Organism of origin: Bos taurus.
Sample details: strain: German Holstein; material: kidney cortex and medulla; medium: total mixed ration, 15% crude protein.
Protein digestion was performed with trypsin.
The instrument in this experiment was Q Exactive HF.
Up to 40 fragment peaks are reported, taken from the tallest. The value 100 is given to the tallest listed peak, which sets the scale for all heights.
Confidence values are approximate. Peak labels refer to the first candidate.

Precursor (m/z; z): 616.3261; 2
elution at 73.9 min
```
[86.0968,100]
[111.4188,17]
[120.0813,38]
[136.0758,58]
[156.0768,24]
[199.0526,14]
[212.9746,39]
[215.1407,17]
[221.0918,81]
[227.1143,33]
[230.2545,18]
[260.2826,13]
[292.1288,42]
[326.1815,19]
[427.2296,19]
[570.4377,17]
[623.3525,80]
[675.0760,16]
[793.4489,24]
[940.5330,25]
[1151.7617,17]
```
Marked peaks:
156.0768,y1 +H
227.1143,y2 +A
326.1815,y3 +V
427.2296,y4 +T
623.3525,y6 +PV
793.4489,y8 +GL
940.5330,y9 +F
221.0918,b2 +YG
292.1288,b3 +A
86.0968,imm L/I
120.0813,imm F
136.0758,imm Y
Peptide candidates: {"YGAFGLPVTVAH": 0.99}
Elemental formula: C59H86N14O15; Theoretical neutral mass: 1230.6397 Da; Bonds covered: 8 of 11; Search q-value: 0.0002; Organism: Bos taurus; Neutral mass: 1230.638 Da; Order not shown by the fragments: Y1-G2, G5-L6, P7-V8